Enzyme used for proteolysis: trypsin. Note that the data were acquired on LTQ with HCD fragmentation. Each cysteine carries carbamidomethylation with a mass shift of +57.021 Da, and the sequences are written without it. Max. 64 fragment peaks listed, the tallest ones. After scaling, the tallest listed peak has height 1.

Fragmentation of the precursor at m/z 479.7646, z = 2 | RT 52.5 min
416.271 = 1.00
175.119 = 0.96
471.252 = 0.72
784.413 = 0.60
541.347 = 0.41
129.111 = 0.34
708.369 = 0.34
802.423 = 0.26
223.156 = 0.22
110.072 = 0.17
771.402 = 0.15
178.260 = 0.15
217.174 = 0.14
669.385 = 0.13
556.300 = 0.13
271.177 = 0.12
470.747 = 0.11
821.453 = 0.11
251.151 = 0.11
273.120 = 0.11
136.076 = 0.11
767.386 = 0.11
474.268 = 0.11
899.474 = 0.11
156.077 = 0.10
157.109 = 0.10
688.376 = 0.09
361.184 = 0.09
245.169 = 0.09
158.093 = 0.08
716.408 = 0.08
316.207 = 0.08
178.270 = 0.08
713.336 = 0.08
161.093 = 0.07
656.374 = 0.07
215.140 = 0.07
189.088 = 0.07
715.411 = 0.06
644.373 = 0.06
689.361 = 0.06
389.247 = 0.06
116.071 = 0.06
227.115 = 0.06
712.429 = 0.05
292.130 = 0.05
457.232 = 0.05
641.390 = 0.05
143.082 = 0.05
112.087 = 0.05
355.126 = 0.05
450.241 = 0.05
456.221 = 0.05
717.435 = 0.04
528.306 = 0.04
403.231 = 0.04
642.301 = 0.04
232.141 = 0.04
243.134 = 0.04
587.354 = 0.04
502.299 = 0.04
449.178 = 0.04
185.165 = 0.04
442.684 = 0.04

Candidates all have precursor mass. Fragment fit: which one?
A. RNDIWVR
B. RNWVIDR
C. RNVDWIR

Option B, RNWVIDR. Ion matches (b and y): 4 for A, 9 for B and 4 for C.

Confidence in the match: 99%
Explained peaks:
imm R-NH3: 112.087
y_1-H2O: 157.109
y_1-NH3: 158.093
y_1: 175.119
y_2-NH3: 273.120
y_3: 403.231
b_3: 457.232
prec-NH3 2+: 471.252
y_4: 502.299
a_4: 528.306
b_4: 556.300
a_5: 641.390
b_5: 669.385
y_5: 688.376
b_6-NH3: 767.386
b_6: 784.413
y_6: 802.423